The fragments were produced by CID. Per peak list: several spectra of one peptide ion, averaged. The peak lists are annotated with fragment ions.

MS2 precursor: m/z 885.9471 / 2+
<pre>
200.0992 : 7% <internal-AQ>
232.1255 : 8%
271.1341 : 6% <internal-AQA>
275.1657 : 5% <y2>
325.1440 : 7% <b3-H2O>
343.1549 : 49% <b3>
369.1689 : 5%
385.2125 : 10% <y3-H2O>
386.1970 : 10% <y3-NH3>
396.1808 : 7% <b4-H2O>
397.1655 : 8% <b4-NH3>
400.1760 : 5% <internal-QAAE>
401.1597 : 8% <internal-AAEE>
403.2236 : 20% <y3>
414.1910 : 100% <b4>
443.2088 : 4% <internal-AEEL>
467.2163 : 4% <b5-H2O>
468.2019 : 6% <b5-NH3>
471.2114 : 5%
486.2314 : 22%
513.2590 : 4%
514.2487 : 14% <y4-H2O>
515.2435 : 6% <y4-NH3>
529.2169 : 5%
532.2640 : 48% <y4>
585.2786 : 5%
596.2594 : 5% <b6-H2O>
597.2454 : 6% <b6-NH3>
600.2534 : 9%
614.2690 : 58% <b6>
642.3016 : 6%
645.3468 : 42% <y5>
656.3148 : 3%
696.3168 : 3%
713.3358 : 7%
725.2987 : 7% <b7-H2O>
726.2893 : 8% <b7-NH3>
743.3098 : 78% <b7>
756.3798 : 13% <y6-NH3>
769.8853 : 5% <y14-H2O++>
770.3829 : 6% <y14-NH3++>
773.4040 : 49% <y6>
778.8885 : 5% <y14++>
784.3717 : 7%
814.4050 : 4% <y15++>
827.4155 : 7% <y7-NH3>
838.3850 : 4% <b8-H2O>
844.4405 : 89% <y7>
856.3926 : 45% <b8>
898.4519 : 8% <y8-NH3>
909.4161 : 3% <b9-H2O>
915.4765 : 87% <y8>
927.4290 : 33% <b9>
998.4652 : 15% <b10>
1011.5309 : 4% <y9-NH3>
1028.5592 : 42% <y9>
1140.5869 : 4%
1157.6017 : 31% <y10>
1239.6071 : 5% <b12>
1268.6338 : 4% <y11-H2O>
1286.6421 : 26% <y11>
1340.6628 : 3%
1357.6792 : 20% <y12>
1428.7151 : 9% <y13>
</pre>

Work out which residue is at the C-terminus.
Lysine (K).

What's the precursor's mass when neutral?
1769.880 Da, found by subtracting 1.00728 from the m/z and multiplying the difference by 2.

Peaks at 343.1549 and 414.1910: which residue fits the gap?
Measured gap 71.0361 versus residue mass 71.0371: a match to alanine (A).

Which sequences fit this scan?
1. (ac)-TAQAAEELAAQIEQQK (confidence 0.99)

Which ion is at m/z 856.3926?
m/z 856.3926 represents b8, namely the first 8 residues (TAQAAEEL), charge 1+.

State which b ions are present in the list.
b3, b4, b6, b7, b8, b9, b10 and b12.

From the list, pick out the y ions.
y2, y3, y4, y5, y6, y7, y8, y9, y10, y11, y12, y13, y14 and y15.

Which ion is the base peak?
m/z 414.1910 is identified as b4, representing the first 4 residues (TAQA), charge 1+.